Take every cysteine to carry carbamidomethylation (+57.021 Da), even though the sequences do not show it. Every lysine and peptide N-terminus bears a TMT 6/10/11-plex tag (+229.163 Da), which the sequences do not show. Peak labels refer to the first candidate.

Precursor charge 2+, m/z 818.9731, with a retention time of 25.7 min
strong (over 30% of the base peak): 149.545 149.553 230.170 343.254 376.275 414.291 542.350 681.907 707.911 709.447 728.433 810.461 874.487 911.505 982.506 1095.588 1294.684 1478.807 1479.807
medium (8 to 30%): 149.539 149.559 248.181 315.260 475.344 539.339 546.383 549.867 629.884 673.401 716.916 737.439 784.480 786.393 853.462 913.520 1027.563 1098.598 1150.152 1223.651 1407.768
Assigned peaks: 539.339 = y2; 853.462 = y5; 982.506 = y6; 1095.588 = y7; 1223.651 = y8; 1294.684 = y9; 343.254 = b1; 414.291 = b2; 542.350 = b3; 784.480 = b5; 913.520 = b6; 1027.563 = b7; 1098.598 = b8; 728.433 = b9(2+); 315.260 = a1; 810.461 = p-17(2+); 230.170 = tag ion
Plausible peptides:
* LAQLEENAKY (99%)
Modified residues: only the fixed ones; Formula: C68[13C]8H123N15[15N]2O22; Source protein: Calcium-binding tyrosine phosphorylation-regulated protein (CABYR, O75952); Measured neutral mass: 1635.932 Da; Termini: one end was not made by the enzyme; Stretches of unproven order: none

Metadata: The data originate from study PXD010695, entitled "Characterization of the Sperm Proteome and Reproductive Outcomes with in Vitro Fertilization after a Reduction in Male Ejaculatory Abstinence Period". Sample species: Homo sapiens. Digestion of the proteins employed trypsin. Acquired on Orbitrap Fusion with HCD.